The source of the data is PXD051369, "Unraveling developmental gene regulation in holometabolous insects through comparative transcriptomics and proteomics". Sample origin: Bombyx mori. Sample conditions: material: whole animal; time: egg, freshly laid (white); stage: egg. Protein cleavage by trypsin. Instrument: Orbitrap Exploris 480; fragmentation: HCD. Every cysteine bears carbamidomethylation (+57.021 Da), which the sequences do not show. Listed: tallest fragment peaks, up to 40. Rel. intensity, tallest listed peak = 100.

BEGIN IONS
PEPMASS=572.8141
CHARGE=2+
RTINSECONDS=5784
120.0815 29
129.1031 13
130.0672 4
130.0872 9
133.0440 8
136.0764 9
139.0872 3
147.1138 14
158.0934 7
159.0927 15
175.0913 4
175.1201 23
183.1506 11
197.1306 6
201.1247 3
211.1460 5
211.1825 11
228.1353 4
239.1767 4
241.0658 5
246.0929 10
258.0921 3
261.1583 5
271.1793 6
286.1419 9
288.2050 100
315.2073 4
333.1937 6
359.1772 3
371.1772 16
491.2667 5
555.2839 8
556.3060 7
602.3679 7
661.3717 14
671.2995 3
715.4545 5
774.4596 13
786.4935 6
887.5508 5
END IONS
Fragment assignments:
- y1, 147.1138
- y2, 333.1937
- y4, 491.2667
- y6, 661.3717
- y7, 774.4596
- y8, 887.5508
- b2, 258.0921
- b3, 371.1772
- y1-H2O, 129.1031
- y1-NH3, 130.0872
- a1, 133.0440
- internal GLG, 228.1353
- W immonium, 159.0927
Ranking:
1) CPILGLGTWK, probability 99%
PTMs: only the fixed ones | Chemical formula: C53H85N13O13S | Calculated monoisotopic mass: 1143.6111 Da | Mass error: +2.3 ppm | Protein's organism: Bombyx mori | Measured neutral mass: 1143.614 Da | Order not shown by the fragments: C1-P2, G5-L6, G7-T8